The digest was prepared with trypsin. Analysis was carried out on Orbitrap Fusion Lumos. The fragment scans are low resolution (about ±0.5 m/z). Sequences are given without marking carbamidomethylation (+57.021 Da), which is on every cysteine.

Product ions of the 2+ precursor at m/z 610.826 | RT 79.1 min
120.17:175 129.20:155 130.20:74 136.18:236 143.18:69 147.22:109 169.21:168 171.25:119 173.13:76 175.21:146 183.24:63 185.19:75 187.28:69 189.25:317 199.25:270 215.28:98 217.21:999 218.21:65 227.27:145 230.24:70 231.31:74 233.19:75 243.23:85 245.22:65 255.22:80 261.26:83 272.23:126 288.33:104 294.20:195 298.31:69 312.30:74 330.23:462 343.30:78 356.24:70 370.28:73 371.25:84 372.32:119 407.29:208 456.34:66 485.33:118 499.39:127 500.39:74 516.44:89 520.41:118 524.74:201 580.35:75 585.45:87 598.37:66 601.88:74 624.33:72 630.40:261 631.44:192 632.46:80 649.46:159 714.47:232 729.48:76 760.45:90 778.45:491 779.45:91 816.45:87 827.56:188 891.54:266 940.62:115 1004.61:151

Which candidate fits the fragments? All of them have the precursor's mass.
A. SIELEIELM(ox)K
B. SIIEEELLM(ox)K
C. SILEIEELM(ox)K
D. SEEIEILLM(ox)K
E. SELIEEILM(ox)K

E, peptide SELIEEILM(ox)K.

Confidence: secure, 99%
Fragment assignments: 129.20 [y1-H2O+] | 147.22 [y1+] | 189.25 [a2+] | 217.21 [b2+] | 294.20 [y2+] | 312.30 [b3-H2O+] | 330.23 [b3+] | 407.29 [y3+] | 520.41 [y4+] | 601.88 [parent-H2O++] | 649.46 [y5+] | 760.45 [y6-H2O+] | 778.45 [y6+] | 779.45 [y6+ M+1] | 891.54 [y7+] | 1004.61 [y8+]